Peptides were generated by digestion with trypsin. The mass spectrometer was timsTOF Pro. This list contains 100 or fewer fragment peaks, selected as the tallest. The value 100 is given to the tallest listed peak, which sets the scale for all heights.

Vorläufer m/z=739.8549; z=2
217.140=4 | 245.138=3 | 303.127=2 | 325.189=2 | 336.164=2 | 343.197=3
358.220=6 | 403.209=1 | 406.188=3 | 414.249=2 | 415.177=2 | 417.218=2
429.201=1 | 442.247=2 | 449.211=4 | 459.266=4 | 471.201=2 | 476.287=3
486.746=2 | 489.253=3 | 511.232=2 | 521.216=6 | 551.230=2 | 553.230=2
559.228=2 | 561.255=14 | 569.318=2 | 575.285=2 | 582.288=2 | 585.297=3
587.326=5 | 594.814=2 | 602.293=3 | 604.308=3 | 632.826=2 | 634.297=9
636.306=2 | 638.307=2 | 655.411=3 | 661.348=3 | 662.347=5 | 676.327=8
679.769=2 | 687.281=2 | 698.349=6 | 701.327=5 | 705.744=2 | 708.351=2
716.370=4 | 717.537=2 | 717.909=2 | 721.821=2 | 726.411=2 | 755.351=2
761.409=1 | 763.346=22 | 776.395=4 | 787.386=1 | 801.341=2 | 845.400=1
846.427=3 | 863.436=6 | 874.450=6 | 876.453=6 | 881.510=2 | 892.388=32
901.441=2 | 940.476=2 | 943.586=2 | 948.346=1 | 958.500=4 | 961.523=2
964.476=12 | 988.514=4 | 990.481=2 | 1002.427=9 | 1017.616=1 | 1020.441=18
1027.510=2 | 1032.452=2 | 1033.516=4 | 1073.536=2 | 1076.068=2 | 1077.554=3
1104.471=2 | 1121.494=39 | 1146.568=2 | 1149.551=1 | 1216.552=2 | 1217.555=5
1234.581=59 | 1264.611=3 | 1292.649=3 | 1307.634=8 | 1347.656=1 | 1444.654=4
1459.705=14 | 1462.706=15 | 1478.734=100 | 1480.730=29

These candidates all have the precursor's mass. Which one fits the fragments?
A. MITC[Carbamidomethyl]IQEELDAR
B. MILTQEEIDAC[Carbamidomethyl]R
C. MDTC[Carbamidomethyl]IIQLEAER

Option B.

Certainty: very high, 99%
Matched peaks:
1234.581  y10
1121.494  y9
892.388  y7
763.346  y6
1020.441  y8
561.255  y9++
1002.427  y8-H2O
634.297  y5
358.220  b3
521.216  y4
698.349  b6-H2O
1217.555  y10-NH3
587.326  b5
459.266  b4
958.500  b8
716.370  b6
217.140  a2
245.138  b2
406.188  y3
343.197  int LTQ
569.318  b5-H2O
1104.471  y9-NH3
1216.552  y10-H2O
325.189  int LTQ-H2O
1073.536  b9
940.476  b8-H2O
429.201  int EIDA
845.400  b7
1347.656  y11